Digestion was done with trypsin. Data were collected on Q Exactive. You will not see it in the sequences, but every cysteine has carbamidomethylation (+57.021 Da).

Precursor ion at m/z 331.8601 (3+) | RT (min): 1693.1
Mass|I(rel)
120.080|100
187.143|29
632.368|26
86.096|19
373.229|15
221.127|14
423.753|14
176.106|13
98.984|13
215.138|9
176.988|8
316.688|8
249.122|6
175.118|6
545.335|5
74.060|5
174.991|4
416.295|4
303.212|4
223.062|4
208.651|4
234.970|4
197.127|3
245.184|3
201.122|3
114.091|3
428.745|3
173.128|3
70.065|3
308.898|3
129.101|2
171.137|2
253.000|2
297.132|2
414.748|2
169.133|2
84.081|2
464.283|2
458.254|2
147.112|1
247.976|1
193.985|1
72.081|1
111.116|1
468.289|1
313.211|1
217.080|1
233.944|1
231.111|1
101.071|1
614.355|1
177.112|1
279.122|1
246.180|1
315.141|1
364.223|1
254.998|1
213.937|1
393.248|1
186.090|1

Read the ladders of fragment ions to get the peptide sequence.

Precursor record: m/z 331.8601 | charge 3+ | neutral mass 992.558 Da.

From a start of water plus a proton (19.018), the y ions read from the C-terminal end:
y1 175.118: +156.100 = R
y2 303.212: +128.094 = K
y3 416.295: +113.083 = L/I
y4 545.335: +129.040 = E
y5 632.368: +87.033 = S
The last y ion falls 361.20 short of MH+, which corresponds to an unresolved gap

What the steps support is (361.20 Da)SELKR; they leave the rest open. L is written for L/I.

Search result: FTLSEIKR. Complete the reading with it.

FTL accounts for the 361.20 gap (calc. 361.200).
Calculated mass 992.565 Da; observed 992.558 Da.

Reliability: 99%
Fragment annotation: 74.060 imm(T); 84.081 imm(K-NH3); 86.096 imm(L/I); 120.080 imm(F); 173.128 internal-LS-CO; 175.118 y1+; 187.143 internal-TL-CO; 197.127 internal-TL-H2O; 201.122 internal-LS; 208.651 y3++; 215.138 internal-TL; 217.080 internal-SE; 221.127 a2+; 231.111 b2-H2O+; 249.122 b2+; 303.212 y2+; 316.688 y5++; 364.223 y6-H2O++; 373.229 y6++; 414.748 y7-H2O++; 416.295 y3+; 423.753 y7++; 458.254 internal-SEIK; 545.335 y4+; 614.355 y5-H2O+; 632.368 y5+